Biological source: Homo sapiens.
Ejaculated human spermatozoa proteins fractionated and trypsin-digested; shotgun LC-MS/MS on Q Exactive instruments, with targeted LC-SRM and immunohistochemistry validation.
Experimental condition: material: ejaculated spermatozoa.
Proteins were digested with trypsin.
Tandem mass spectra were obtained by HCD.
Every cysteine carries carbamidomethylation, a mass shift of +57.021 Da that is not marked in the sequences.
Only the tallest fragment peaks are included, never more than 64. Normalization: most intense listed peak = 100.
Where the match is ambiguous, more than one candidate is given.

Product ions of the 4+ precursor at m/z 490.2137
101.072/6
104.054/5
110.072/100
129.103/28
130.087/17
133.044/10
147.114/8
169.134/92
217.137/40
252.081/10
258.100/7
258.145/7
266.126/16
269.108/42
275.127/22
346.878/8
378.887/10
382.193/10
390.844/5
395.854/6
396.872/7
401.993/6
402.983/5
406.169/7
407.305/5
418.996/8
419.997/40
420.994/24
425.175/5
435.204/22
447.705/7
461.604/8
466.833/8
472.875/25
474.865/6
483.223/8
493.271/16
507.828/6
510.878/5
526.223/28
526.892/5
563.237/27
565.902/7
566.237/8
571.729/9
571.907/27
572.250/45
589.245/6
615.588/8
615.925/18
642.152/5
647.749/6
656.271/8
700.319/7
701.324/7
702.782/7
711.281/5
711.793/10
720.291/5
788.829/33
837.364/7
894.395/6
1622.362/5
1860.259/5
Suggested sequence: LMHHQGECAGHQHCQK [high, 99%]
Elemental formula: C78H120N30O24S3 | Monoisotopic mass: 1956.8254 Da | Precursor error: +0.2 ppm | Share of listed intensity explained: 53% | Precursor neutral mass: 1956.826 Da | Stretches of unproven order: G6-E7, G10-H11, Q12-H13, C14-Q15
Interpreted peaks:
| m/z | ion |
|---|---|
| 147.114 | y1 |
| 435.204 | y3 |
| 700.319 | y5 |
| 894.395 | y7 |
| 447.705 | y7^2 |
| 483.223 | y8^2 |
| 563.237 | y9^2 |
| 656.271 | y11^2 |
| 720.291 | y12^2 |
| 788.829 | y13^2 |
| 526.223 | y13^3 |
| 571.907 | y14^3 |
| 615.588 | y15^3 |
| 382.193 | b3 |
| 129.103 | y1-18 |
| 130.087 | y1-17 |
| 258.145 | y2-17 |
| 647.749 | y11-17^2 |
| 711.793 | y12-17^2 |
| 217.137 | a2 |
| 266.126 | int. HQ |
| 269.108 | int. MH |
| 275.127 | int. HH |
| 101.072 | imm Q |
| 104.054 | imm M |
| 110.072 | imm H |
| 133.044 | imm C(cam) |